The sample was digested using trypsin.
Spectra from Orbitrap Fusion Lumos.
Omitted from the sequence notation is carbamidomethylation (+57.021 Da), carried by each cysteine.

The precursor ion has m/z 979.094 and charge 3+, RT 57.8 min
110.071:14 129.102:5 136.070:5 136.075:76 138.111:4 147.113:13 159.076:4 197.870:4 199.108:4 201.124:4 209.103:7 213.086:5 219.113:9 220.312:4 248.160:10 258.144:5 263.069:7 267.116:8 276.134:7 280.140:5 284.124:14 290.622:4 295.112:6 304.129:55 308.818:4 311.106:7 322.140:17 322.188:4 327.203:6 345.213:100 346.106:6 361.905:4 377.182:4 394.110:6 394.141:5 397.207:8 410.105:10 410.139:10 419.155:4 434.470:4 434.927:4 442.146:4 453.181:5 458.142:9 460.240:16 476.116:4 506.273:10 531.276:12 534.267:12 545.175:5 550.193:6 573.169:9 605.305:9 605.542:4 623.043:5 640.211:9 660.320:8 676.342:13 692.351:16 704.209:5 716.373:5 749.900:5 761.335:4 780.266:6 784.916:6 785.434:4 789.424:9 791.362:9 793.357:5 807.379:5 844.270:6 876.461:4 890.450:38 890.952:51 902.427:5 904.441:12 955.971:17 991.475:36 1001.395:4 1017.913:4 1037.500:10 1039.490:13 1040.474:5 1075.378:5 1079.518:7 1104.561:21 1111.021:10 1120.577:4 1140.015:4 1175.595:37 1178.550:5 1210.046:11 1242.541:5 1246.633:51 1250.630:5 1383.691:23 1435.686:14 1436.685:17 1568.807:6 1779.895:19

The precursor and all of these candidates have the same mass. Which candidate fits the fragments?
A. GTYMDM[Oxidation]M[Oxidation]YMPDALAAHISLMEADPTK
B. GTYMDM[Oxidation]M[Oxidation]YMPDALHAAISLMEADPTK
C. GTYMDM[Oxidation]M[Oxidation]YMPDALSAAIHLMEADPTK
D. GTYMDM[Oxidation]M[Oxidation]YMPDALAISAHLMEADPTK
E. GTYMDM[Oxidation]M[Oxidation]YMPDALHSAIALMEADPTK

Best fit: B
Matches (b and y ions) = 20 for A, 22 for B, 18 for C, 18 for D and 19 for E.

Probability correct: 0.98
Peak annotations: {"imm. H": 110.071, "y1-H2O+": 129.102, "imm. Y": 136.075, "y1+": 147.113, "b2+": 159.076, "int(PT)": 199.108, "int(IS)": 201.124, "int(HA)": 209.103, "int(PD)": 213.086, "y2+": 248.160, "int(DM[Oxidation])": 263.069, "int(YM-CO)": 267.116, "int(HAA)": 280.140, "int(PDA)": 284.124, "int(YM)": 295.112, "b3-H2O+": 304.129, "int(M[Oxidation]Y)": 311.106, "b3+": 322.140, "int(ALH)": 322.188, "y3-H2O+": 327.203, "y3+": 345.213, "int(MDM[Oxidation])": 394.110, "int(PDAL)": 397.207, "int(DM[Oxidation]M[Oxidation])": 410.105, "int(YMD)": 410.139, "int(M[Oxidation]YM)": 442.146, "b4+": 453.181, "int(M[Oxidation]M[Oxidation]Y)": 458.142, "y4+": 460.240, "y5+": 531.276, "int(PDALH)": 534.267, "b5-H2O+": 550.193, "int(DM[Oxidation]M[Oxidation]Y)": 573.169, "int(PDALHA)": 605.305, "y6+": 660.320, "y13++": 692.351, "y7+": 791.362, "b7-H2O+": 844.270, "y17++": 890.450, "y17++ 13C": 890.952, "y8+": 904.441, "y18++": 955.971, "y9+": 991.475, "y19++": 1037.500, "y10+": 1104.561, "y20++": 1111.021, "y11+": 1175.595, "y12+": 1246.633, "y13+": 1383.691, "y17+": 1779.895}